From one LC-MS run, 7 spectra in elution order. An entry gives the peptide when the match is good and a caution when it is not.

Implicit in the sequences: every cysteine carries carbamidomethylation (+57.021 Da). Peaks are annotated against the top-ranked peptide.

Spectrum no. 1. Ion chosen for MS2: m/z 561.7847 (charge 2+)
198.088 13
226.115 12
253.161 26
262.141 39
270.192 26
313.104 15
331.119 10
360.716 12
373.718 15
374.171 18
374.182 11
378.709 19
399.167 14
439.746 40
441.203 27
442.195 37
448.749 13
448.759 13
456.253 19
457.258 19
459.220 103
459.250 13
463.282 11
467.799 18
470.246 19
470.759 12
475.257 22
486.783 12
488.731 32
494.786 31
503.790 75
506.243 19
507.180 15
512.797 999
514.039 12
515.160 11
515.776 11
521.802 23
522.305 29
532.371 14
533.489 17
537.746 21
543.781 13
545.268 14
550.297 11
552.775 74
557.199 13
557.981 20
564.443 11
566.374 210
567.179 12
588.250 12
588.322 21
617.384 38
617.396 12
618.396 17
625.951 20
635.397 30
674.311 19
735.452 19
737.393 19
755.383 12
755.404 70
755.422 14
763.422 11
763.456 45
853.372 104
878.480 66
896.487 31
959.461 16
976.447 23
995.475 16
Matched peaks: {"262.141": "y(2) +DK", "557.199": "y(4) +S[+79.9663]Q", "853.372": "y(7) +PAK", "270.192": "b(2) +LR", "566.374": "b(5) +PAK", "976.447": "b(8) +S[+79.9663]QD", "488.731": "b(8)++", "459.220": "y(4)-H3PO4", "755.404": "y(7)-H3PO4", "456.253": "y(8)-H3PO4++", "253.161": "b(2)-NH3", "635.397": "b(6)-H3PO4", "763.456": "b(7)-H3PO4", "878.480": "b(8)-H3PO4", "439.746": "b(8)-H3PO4++", "512.797": "prec-H3PO4++", "552.775": "prec-H2O++"}
Call: LRPAKS[+79.9663]QDK 0.99
Share of listed intensity explained: 66%; Bonds covered: 4 of 8; Measured neutral mass: 1121.555 Da

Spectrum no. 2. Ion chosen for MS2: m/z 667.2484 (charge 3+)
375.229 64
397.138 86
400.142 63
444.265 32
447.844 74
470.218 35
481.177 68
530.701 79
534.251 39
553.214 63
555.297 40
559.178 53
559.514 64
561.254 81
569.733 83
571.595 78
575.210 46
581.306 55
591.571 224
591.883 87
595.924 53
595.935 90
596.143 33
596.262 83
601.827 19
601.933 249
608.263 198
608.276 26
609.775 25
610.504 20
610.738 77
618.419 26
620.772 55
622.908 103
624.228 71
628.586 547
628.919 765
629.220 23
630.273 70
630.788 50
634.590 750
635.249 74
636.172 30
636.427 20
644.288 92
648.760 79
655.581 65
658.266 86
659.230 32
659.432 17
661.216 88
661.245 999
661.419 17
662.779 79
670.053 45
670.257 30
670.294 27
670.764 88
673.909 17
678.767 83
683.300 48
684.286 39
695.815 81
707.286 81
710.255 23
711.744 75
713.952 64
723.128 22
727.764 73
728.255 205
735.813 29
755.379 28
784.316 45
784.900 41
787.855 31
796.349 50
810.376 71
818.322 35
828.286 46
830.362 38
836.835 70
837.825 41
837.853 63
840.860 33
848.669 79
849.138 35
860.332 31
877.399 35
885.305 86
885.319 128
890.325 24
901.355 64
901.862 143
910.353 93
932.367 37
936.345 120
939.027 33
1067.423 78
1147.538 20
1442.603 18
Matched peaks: {"375.229": "y(3) +LSR", "659.230": "y(10)++", "727.764": "y(11)++ +H", "885.319": "y(14)++ +DSI", "683.300": "b(6)", "1067.423": "b(9) +SCH", "661.216": "b(11)++ +SS[+79.9663]", "444.265": "y(4)-H3PO4", "581.306": "y(5)-H3PO4", "828.286": "y(6)-H2O", "678.767": "y(11)-H3PO4++", "634.590": "prec-H3PO4+++", "661.245": "prec-H2O+++"}
Call: ETDSIHSCHSS[+79.9663]HS[+79.9663]LSR 0.25; ETDSIHS[+79.9663]CHSSHS[+79.9663]LSR 0.20; ETDSIHS[+79.9663]CHSS[+79.9663]HSLSR 0.10; ETDSIHS[+79.9663]CHS[+79.9663]SHSLSR 0.10; something else 0.35
The fragments leave the site open.
Measured neutral mass: 1998.723 Da

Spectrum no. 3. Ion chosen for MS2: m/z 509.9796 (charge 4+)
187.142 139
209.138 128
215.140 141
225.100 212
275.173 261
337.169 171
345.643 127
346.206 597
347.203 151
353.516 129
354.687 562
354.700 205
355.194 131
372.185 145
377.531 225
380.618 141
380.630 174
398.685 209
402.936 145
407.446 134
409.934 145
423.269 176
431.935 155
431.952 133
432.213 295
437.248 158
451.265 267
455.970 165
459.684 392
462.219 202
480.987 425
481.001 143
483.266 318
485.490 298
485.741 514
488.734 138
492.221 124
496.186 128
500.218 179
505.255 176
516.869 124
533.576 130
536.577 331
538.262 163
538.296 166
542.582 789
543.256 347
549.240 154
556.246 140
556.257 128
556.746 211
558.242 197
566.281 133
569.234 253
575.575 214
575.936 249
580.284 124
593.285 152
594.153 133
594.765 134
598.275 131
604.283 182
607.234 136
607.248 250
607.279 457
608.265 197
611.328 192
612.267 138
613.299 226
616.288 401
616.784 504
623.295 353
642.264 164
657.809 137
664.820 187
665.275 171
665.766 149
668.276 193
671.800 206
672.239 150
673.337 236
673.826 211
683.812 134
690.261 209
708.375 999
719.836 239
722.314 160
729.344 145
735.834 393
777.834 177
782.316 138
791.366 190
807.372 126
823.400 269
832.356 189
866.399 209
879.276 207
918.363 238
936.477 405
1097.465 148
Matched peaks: {"275.173": "y(3) +AGK", "346.206": "y(4) +A", "483.266": "y(5) +H", "611.328": "y(6) +Q", "708.375": "y(7) +P", "354.687": "y(7)++", "823.400": "y(8) +D", "936.477": "y(9) +I", "377.531": "y(11)+++ +GH", "623.295": "y(12)++ +D", "608.265": "y(17)+++", "215.140": "b(2) +TL", "451.265": "b(4) +VH", "538.296": "b(5) +S", "665.275": "b(12)++", "777.834": "b(14)++ +PQ", "657.809": "y(13)-H3PO4++", "866.399": "b(9)-H3PO4", "616.288": "b(12)-H3PO4++", "664.820": "b(13)-H3PO4++", "187.142": "a(2)", "423.269": "a(4)", "485.490": "prec-H3PO4++++", "437.248": "int LVHS", "485.741": "prec-H3PO4++++ 13C", "616.784": "b(12)-H3PO4++ 13C"}
Call: TLVHSSS[+79.9663]DGHIDPQHAAGK 0.75; TLVHSS[+79.9663]SDGHIDPQHAAGK 0.20
The fragments leave the site open.
Measured neutral mass: 2035.889 Da

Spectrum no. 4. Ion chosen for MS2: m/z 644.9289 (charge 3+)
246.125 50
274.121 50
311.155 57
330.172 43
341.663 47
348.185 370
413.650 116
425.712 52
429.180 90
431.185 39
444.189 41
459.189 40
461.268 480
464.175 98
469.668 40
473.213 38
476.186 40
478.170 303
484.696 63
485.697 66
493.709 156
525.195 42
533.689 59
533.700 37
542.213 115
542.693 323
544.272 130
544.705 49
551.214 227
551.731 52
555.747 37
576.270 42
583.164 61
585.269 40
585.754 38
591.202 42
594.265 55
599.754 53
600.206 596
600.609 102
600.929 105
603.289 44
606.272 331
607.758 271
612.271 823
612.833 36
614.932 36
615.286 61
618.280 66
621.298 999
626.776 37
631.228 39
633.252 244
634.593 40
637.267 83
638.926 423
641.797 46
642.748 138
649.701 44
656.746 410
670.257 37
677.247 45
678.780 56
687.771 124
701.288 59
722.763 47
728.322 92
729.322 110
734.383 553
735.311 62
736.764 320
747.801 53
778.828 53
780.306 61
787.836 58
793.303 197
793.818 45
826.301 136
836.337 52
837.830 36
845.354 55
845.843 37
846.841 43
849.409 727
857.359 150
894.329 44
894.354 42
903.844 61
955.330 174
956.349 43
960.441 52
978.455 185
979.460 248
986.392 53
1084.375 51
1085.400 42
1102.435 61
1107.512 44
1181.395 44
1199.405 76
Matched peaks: {"348.185": "y(3) +SNK", "461.268": "y(4) +I", "621.298": "y(5) +C", "311.155": "y(5)++", "734.383": "y(6) +L", "849.409": "y(7) +D", "978.455": "y(8) +E", "544.272": "b(5)", "826.301": "b(7) +S[+79.9663]D", "413.650": "b(7)++", "955.330": "b(8) +E", "478.170": "b(8)++", "1084.375": "b(9) +E", "542.693": "b(9)++", "1199.405": "b(10) +D", "600.206": "b(10)++", "656.746": "b(11)++ +L", "736.764": "b(12)++ +C", "793.303": "b(13)++ +I", "330.172": "y(3)-H2O", "603.289": "y(5)-H2O", "960.441": "y(8)-H2O", "894.329": "y(15)-NH3++", "728.322": "b(7)-H3PO4", "857.359": "b(8)-H3PO4", "429.180": "b(8)-H3PO4++", "986.392": "b(9)-H3PO4", "493.709": "b(9)-H3PO4++", "533.689": "b(9)-H2O++", "1181.395": "b(10)-H2O", "551.214": "b(10)-H3PO4++", "591.202": "b(10)-H2O++", "607.758": "b(11)-H3PO4++", "687.771": "b(12)-H3PO4++", "787.836": "b(14)-H3PO4++", "612.271": "prec-H3PO4+++", "638.926": "prec-H2O+++", "246.125": "int LC-CO", "274.121": "int LC"}
Call: KKGDDS[+79.9663]DEEDLCISNK 0.99
Share of listed intensity explained: 70%; Bonds covered: 8 of 15; Measured neutral mass: 1931.765 Da

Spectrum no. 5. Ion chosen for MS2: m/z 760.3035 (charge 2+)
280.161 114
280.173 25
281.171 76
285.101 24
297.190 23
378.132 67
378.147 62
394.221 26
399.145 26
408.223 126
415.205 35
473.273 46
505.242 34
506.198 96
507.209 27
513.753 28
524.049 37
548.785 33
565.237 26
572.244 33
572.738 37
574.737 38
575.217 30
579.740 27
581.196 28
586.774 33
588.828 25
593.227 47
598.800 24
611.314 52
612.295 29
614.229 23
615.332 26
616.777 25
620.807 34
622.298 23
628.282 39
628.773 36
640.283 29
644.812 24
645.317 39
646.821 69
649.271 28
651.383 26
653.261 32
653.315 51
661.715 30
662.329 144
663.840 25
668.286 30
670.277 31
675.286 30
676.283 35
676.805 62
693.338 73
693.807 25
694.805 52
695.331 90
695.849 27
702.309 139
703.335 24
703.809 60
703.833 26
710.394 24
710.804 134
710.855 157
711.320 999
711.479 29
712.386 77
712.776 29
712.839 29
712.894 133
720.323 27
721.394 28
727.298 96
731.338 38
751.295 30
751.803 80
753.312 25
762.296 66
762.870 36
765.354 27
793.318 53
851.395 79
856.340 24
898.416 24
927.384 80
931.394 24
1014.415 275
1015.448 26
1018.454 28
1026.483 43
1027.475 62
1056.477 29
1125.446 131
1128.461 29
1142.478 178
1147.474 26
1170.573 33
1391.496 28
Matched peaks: {"473.273": "y(5)", "727.298": "y(7) +SS[+79.9663]", "856.340": "y(8) +E", "927.384": "y(9) +A", "1014.415": "y(10) +S", "1142.478": "y(11) +Q", "628.282": "y(12)++ +L", "676.805": "y(13)++ +P", "378.147": "b(3) +S[+79.9663]PL", "506.198": "b(4) +Q", "593.227": "b(5) +S", "793.318": "b(7) +AE", "415.205": "y(9)-H3PO4++", "1125.446": "y(11)-NH3", "668.286": "y(13)-NH3++", "280.161": "b(3)-H3PO4", "408.223": "b(4)-H3PO4", "575.217": "b(5)-H2O", "695.331": "b(7)-H3PO4", "1147.474": "b(11)-H3PO4", "565.237": "a(5)", "711.320": "prec-H3PO4++", "751.295": "prec-H2O++", "751.803": "prec-NH3++"}
Call: S[+79.9663]PLQSAESS[+79.9663]PTAGK 0.80; S[+79.9663]PLQSAES[+79.9663]SPTAGK 0.15
The fragments leave the site open.
Measured neutral mass: 1518.592 Da

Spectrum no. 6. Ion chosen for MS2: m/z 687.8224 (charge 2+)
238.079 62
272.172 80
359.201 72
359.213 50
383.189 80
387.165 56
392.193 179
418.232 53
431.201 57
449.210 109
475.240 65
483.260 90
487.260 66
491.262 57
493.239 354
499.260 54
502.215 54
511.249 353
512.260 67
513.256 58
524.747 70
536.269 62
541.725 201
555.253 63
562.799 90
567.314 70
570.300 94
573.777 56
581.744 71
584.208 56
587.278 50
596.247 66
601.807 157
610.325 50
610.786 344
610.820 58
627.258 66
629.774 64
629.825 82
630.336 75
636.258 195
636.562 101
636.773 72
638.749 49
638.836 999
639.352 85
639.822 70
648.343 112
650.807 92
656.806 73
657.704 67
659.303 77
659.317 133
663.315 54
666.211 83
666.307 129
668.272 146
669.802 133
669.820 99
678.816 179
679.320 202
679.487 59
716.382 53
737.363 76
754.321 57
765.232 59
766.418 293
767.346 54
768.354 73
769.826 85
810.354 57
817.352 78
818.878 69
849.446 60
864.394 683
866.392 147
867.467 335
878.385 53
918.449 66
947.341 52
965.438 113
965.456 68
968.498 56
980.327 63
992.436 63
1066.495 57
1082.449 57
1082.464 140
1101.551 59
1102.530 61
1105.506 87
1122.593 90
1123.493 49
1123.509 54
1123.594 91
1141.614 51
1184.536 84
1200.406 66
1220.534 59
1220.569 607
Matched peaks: {"359.201": "y(3) +PSR", "668.272": "y(6) +AAS[+79.9663]", "767.346": "y(7) +V", "864.394": "y(8) +P", "965.438": "y(9) +T", "1066.495": "y(10) +T", "1123.509": "y(11) +G", "1220.569": "y(12) +P", "610.786": "y(12)++", "659.317": "y(13)++ +P", "511.249": "b(6)", "849.446": "b(10)", "499.260": "y(5)-H3PO4", "570.300": "y(6)-H3PO4", "766.418": "y(8)-H3PO4", "867.467": "y(9)-H3PO4", "968.498": "y(10)-H3PO4", "524.747": "y(10)-H2O++", "1105.506": "y(11)-H2O", "1122.593": "y(12)-H3PO4", "610.325": "y(13)-H3PO4++", "650.807": "y(13)-NH3++", "392.193": "b(5)-H2O", "493.239": "b(6)-H2O", "638.836": "prec-H3PO4++", "678.816": "prec-H2O++", "679.320": "prec-NH3++", "1123.594": "y(12)-H3PO4 13C"}
Call: GPPGTTPVAAS[+79.9663]PSR 0.95
Share of listed intensity explained: 52%; Bonds covered: 10 of 13; Measured neutral mass: 1373.630 Da

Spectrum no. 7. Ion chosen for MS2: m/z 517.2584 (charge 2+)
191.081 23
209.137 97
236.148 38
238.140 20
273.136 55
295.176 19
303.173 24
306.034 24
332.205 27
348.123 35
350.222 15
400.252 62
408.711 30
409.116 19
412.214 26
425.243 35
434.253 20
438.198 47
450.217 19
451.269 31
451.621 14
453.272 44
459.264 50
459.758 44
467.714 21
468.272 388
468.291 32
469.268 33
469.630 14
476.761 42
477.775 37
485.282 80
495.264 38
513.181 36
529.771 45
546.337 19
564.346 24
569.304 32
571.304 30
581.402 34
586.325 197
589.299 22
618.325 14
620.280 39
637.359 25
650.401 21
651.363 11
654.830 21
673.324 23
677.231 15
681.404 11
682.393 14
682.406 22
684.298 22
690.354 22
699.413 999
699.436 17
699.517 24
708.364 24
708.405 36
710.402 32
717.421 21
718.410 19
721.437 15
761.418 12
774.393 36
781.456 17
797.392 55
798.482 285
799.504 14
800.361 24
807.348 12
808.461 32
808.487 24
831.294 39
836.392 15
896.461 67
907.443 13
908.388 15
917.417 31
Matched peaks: {"303.173": "y(2) +QR", "684.298": "y(5) +TLS[+79.9663]", "797.392": "y(6) +I", "896.461": "y(7) +V", "350.222": "b(3) +HVI", "451.269": "b(4) +T", "564.346": "b(5) +L", "485.282": "y(4)-H3PO4", "586.325": "y(5)-H3PO4", "699.413": "y(6)-H3PO4", "798.482": "y(7)-H3PO4", "332.205": "b(3)-H2O", "546.337": "b(5)-H2O", "761.418": "b(7)-H3PO4", "209.137": "a(2)", "468.272": "prec-H3PO4++"}
Call: HVITLS[+79.9663]QR 0.99
Share of listed intensity explained: 57%; Bonds covered: 6 of 7; Measured neutral mass: 1032.502 Da

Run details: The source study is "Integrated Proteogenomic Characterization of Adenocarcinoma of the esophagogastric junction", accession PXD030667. Organism of origin: Homo sapiens. Proteogenomic study of adenocarcinoma of the esophagogastric junction (AEG), profiling the proteome and phosphoproteome of tumor tissues and paired normal adjacent tissues from 103 untreated patients. Tumor versus normal differences and proteomic subtypes of tumors were examined. Tissue ground in liquid nitrogen, Triton X-100 lysis, TCA precipitation, trypsin digestion; IMAC phosphopeptide enrichment for phosphoproteome; nanoElute nanoLC on 25 cm C18 column, timsTOF Pro in PASEF mode. The protease here was trypsin.